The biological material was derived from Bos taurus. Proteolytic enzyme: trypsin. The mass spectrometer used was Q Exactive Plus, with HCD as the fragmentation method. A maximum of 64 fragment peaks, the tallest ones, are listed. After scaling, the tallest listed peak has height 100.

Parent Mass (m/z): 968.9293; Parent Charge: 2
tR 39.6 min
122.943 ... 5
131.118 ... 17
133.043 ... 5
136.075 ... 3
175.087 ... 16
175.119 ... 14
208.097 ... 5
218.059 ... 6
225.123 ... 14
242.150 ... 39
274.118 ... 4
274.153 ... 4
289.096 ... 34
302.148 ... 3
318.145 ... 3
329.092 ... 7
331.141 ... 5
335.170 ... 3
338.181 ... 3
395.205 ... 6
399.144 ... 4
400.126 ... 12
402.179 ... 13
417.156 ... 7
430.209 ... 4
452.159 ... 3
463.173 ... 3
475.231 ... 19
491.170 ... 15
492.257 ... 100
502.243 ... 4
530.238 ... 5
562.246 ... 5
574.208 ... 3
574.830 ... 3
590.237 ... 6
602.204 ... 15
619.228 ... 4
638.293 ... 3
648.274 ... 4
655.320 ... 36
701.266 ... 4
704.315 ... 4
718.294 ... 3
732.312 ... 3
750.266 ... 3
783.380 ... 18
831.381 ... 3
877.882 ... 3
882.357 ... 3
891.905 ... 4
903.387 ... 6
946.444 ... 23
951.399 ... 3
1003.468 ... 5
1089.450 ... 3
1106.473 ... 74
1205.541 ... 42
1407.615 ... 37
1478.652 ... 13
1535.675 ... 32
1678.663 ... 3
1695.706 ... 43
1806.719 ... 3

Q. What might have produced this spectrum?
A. {"IQC[+57.0215]GAW[+15.9949]VC[+57.0215]YQYPGYR": "high"}

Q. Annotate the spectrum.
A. y_1 = 175.119 | y_2 = 338.181 | y_3 = 395.205 | y_4 = 492.257 | y_5 = 655.320 | y_6 = 783.380 | y_7 = 946.444 | y_8 = 1106.473 | y_9 = 1205.541 | y_10 = 1407.615 | y_10^2 = 704.315 | y_11 = 1478.652 | y_12 = 1535.675 | y_13 = 1695.706 | b_2 = 242.150 | b_3 = 402.179 | b_5 = 530.238 | b_6 = 732.312 | b_7 = 831.381 | y_4-17 = 475.231 | y_5-17 = 638.293 | y_8-17 = 1089.450 | b_2-17 = 225.123 | a_5 = 502.243 | internal C[+57.0215]G = 218.059 | internal AW[+15.9949] = 274.118 | internal W[+15.9949]V-28 = 274.153 | internal QC[+57.0215] = 289.096 | internal W[+15.9949]V = 302.148 | internal YPG = 318.145 | internal GAW[+15.9949] = 331.141 | internal QC[+57.0215]GA = 417.156 | internal GAW[+15.9949]V = 430.209 | internal C[+57.0215]YQ = 452.159 | internal C[+57.0215]GAW[+15.9949] = 491.170 | imm(C(cam)) = 133.043 | imm(Y) = 136.075